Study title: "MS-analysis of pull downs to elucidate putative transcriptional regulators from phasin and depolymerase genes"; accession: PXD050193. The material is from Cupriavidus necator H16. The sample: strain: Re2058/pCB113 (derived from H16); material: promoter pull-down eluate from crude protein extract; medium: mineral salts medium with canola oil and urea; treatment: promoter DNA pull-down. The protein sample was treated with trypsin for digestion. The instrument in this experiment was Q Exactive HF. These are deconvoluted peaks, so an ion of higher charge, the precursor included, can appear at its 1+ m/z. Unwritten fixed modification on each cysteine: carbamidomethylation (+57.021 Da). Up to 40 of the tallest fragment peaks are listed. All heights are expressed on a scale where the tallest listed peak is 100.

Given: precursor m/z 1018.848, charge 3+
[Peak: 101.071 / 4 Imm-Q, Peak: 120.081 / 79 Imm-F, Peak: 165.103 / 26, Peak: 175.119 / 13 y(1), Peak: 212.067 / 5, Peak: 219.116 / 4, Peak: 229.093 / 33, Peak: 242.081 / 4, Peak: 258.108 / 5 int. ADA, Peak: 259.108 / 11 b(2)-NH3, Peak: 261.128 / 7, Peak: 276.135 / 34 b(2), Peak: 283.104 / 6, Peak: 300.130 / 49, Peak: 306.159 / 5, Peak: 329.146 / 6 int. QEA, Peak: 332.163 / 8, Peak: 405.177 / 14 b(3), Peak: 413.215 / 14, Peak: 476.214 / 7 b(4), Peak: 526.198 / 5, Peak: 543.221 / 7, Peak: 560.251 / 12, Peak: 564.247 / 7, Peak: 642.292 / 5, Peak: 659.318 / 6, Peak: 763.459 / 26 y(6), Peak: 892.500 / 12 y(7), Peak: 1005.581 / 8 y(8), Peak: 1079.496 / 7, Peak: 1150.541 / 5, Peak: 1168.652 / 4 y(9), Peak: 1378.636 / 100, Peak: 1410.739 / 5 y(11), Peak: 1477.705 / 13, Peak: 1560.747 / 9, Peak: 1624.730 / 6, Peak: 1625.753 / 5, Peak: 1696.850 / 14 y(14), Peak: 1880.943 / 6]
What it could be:
* FQEALADAQSLALGNDNQYIEPQHLLR (90%)
PTMs: none; Formula: C134H208N38O44; Monoisotopic mass: 3053.5207 Da; Bonds covered: 10 of 26; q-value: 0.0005; Protein match: Chaperone protein ClpB (clpB1, Q0K9H5); Species: Cupriavidus necator; Residues the ladder does not order: F1-Q2, L5-L13, G14-D16, N17-Q18, P22-L26